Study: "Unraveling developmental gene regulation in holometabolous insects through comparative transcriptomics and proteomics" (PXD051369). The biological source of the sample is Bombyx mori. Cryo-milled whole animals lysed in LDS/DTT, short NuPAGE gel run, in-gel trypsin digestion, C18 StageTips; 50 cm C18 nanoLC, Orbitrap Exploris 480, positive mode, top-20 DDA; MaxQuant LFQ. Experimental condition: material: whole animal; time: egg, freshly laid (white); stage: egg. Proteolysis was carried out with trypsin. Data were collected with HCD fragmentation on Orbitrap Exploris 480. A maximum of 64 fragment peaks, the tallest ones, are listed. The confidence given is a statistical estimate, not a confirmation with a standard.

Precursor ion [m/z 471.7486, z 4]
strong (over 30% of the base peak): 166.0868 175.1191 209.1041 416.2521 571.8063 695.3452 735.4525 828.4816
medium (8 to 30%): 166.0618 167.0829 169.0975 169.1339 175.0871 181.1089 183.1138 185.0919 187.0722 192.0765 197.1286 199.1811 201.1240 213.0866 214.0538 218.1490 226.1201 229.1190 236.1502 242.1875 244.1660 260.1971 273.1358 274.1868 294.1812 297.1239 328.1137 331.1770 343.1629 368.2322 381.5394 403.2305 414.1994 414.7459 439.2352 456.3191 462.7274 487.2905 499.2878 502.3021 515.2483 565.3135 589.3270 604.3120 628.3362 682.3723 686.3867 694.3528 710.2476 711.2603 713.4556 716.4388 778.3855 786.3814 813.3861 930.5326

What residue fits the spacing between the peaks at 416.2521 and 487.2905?
The separation is 71.0384, consistent with alanine (A) at residue mass 71.0371.

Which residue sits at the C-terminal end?
It is lysine (K).

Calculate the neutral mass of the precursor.
The calculation (m/z − 1.00728) × 4 returns 1882.965 Da.

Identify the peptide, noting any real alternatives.
LKDAAENPDDVTKAPTAK, 99%

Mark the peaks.
* 201.1240 = y2-NH3
* 218.1490 = y2
* 242.1875 = b2
* 381.5394 = y11(3+)
* 416.2521 = y4
* 487.2905 = y5
* 499.2878 = b5
* 571.8063 = y11(2+)
* 628.3362 = b6
* 716.4388 = y7
* 813.3861 = y16-NH3(2+)
* 930.5326 = y9

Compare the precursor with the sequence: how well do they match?
Compared with the calculated m/z (471.7482), the error amounts to +0.9 ppm.

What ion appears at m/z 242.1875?
m/z 242.1875 is labelled b2, which refers to the first 2 residues (LK), charge 1+.

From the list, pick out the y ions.
y2, y4, y5, y7, y9 and y11.

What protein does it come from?
60S ribosomal protein L13 (RpL13, Q5UAS6), residues 197 to 214.